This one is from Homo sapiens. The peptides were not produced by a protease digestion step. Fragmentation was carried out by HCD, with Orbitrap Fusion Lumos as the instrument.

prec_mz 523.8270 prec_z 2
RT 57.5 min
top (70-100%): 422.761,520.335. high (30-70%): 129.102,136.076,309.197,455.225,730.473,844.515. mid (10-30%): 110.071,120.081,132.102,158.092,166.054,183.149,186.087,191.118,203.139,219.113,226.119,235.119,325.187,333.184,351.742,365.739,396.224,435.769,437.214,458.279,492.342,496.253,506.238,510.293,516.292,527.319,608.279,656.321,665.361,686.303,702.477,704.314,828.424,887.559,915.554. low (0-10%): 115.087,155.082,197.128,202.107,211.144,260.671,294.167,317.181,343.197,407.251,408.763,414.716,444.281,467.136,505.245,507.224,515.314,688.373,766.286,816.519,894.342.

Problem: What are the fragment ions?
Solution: {"132.102": "y1", "203.139": "y2", "317.181": "y3", "527.319": "y5", "294.167": "b2", "407.251": "b3", "520.335": "b4", "260.671": "b4²⁺", "309.197": "b5²⁺", "730.473": "b6", "365.739": "b6²⁺", "844.515": "b7", "422.761": "b7²⁺", "915.554": "b8", "458.279": "b8²⁺", "510.293": "y5-NH3", "492.342": "a4", "702.477": "a6", "816.519": "a7", "887.559": "a8", "515.314": "parent-NH3²⁺", "158.092": "internal-NA-CO", "183.149": "internal-IP-CO", "186.087": "internal-NA", "211.144": "internal-IP", "325.187": "internal-PIN", "396.224": "internal-PINA", "110.071": "immonium H"}

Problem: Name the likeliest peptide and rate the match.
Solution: {"HRIIPINAL": "very high, 99%"}